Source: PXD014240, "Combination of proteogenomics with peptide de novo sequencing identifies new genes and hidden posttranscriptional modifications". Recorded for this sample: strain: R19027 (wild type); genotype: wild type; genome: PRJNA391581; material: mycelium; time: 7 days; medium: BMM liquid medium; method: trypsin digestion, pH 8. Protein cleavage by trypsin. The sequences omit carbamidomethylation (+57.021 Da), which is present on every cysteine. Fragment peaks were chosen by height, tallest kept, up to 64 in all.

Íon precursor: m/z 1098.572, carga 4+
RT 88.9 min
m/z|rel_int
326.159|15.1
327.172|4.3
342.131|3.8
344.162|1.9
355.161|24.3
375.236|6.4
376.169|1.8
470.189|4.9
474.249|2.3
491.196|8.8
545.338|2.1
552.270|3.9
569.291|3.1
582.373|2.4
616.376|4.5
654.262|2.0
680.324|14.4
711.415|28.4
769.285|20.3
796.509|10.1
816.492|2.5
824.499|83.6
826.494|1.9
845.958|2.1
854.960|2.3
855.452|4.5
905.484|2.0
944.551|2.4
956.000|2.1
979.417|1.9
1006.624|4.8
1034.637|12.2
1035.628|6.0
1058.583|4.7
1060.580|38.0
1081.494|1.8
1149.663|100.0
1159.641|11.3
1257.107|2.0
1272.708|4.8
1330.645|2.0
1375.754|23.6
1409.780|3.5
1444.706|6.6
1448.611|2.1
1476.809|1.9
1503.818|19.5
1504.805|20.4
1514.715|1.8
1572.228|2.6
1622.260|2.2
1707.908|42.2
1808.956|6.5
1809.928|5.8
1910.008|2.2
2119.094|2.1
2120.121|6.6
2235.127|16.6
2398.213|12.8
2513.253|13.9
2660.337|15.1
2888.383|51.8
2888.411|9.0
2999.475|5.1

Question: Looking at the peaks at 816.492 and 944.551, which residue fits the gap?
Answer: Subtraction gives 128.059, which matches the residue mass of glutamine (Q) (128.059).

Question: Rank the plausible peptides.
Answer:
  RLALQEIPIDPEQPMFDYDPLTTPGGSHITNQSIAAVSLR, 90%

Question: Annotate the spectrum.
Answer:
1149.663 → b10
824.499 → b7
1707.908 → y17
1060.580 → y21 2+
711.415 → b6
355.161 → internal-PEQ
1375.754 → b12
769.285 → internal-PMFDYD
1503.818 → b13
2660.337 → y25
680.324 → internal-PIDPEQ
2513.253 → y24
2398.213 → y23
1034.637 → b9
1159.641 → y11
2888.411 → y27
491.196 → internal-PMFD
2120.121 → y21
1444.706 → y27 2+
1808.956 → y18
375.236 → y3
2999.475 → y28-NH3
470.189 → internal-DPEQ
1272.708 → y12
1058.583 → y10
616.376 → y6
342.131 → internal-DPE
1409.780 → y13
816.492 → y8
582.373 → b5
944.551 → y9
1910.008 → y19
545.338 → y5
845.958 → y17-NH3 2+
1330.645 → y25 2+
654.262 → internal-PMFDY
376.169 → internal-PMF

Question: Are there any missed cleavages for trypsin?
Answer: Cleavage was missed after R1, for a total of 1.